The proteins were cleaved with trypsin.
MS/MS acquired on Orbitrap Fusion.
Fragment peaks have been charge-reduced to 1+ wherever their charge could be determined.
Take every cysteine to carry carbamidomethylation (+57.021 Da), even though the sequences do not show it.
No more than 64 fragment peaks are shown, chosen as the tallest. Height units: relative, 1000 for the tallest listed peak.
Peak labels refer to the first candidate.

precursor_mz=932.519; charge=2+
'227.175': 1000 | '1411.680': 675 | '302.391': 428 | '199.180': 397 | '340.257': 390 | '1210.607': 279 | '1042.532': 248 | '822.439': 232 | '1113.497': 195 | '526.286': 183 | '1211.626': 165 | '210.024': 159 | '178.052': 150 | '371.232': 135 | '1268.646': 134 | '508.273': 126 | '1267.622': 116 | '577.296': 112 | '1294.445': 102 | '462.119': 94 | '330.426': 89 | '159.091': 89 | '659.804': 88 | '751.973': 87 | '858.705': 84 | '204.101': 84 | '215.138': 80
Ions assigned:
822.44 y8
1042.53 y10
1210.61 y12
1267.62 y13
1411.68 y15
227.18 b2
340.26 b3
199.18 a2
Interpretation: LIILGSGPAGYTAAVYAAR
Estimated confidence: very likely
Mods: none
Elemental formula: C86H138N22O24
Cleavages seen: 7 of 18
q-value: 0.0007
Measured neutral mass: 1863.023 Da
Order not shown by the fragments: G5-S6, P8-A9, G10-Y11, T12-R19